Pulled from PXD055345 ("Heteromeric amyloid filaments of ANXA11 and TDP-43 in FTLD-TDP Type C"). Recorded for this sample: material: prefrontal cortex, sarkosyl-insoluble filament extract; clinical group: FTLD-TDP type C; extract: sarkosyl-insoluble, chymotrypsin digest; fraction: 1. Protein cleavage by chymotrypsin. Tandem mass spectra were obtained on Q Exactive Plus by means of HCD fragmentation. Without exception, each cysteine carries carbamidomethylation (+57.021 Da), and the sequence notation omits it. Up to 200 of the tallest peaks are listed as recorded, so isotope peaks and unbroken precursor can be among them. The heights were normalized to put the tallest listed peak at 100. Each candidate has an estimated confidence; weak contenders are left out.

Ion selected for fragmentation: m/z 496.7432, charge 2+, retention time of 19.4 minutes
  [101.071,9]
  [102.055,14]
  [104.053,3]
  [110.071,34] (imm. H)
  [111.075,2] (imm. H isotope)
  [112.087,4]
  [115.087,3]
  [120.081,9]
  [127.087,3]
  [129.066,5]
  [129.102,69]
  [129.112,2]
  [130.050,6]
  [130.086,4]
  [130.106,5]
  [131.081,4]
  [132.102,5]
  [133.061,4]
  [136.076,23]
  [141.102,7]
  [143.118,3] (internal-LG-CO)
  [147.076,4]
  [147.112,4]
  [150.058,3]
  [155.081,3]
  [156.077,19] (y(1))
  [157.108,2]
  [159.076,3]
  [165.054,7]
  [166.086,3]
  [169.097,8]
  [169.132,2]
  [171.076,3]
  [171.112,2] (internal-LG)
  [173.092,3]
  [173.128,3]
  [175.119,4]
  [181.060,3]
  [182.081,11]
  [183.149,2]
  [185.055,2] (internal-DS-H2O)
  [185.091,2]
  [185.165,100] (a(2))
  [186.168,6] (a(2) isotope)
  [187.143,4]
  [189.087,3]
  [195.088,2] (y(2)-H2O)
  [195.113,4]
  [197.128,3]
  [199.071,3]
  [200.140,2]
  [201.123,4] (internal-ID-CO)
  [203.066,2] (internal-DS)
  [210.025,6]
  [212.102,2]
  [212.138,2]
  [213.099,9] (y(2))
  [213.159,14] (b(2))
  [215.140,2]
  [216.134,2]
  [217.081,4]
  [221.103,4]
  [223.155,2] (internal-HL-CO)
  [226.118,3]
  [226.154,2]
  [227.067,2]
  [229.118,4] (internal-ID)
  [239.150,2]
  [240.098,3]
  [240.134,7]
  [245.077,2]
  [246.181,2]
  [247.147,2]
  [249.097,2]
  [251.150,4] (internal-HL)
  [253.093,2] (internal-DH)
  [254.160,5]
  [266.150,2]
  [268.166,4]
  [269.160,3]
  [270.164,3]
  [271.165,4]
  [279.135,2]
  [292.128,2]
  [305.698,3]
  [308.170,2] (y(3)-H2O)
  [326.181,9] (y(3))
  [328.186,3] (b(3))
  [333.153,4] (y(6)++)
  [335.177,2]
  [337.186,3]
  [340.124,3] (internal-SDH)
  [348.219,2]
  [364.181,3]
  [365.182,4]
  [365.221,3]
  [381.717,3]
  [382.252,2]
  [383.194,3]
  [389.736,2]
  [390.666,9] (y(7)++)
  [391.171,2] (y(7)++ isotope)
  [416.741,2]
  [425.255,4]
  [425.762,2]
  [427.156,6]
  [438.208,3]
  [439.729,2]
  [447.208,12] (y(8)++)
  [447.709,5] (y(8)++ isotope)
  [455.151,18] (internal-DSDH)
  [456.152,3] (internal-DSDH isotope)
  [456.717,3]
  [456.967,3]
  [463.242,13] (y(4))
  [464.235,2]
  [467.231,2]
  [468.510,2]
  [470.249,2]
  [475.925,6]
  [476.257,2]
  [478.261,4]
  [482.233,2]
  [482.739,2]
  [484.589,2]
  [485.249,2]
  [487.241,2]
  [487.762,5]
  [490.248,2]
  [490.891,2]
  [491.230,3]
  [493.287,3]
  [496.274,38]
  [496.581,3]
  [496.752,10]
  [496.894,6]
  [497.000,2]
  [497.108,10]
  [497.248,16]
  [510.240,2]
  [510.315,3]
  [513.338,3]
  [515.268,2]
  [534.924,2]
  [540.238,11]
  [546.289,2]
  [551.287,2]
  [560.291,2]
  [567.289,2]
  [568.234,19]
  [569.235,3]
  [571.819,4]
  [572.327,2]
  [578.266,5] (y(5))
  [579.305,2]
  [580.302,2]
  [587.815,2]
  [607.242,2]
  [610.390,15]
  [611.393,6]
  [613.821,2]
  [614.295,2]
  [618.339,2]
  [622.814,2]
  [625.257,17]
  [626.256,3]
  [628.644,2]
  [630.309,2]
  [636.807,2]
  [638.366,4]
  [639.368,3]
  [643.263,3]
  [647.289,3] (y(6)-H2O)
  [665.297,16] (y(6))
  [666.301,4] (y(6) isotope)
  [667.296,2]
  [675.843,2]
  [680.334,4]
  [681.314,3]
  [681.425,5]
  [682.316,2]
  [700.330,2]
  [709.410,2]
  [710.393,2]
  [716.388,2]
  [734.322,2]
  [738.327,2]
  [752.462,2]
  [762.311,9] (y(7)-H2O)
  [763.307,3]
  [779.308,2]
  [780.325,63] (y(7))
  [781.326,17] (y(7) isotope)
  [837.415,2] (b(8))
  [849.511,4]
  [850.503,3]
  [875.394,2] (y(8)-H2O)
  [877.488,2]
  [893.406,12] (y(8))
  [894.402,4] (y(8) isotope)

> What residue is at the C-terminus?
Histidine, written H.

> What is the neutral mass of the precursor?
First m/z − 1.00728, then × 2: 991.472 Da.

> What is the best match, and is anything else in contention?
VIDSDHLGH
Match probability: 99%